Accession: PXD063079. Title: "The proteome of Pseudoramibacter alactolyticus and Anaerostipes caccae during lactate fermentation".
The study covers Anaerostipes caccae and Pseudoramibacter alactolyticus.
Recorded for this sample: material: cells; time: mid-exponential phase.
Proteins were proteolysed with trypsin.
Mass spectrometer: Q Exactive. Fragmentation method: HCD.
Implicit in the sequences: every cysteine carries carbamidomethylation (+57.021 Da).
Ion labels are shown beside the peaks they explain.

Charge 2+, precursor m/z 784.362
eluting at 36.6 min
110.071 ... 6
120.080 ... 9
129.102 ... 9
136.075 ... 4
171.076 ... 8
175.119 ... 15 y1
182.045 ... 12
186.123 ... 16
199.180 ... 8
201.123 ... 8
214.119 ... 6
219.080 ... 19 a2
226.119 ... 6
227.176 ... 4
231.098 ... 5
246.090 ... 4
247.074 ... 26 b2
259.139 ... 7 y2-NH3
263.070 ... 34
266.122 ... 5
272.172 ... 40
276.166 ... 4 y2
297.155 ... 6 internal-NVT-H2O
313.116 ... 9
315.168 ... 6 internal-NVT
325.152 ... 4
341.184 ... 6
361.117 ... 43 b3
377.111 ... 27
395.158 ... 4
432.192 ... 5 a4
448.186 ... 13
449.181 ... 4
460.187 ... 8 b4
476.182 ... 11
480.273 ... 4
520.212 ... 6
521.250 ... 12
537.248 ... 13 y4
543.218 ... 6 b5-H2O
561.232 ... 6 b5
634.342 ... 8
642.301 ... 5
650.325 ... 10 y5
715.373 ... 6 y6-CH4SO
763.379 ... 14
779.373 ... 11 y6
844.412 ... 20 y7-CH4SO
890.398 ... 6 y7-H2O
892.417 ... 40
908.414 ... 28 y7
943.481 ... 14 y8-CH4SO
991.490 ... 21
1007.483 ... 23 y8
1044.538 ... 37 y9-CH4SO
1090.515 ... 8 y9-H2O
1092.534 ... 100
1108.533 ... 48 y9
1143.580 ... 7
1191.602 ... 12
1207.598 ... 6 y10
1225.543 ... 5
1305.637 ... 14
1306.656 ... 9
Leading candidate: DMNVTVEEINM[+15.9949]TR (near certain)
Intensity explained: 42%; Taxon: Anaerostipes caccae; Residues the ladder does not order: D1-M2, N10-M11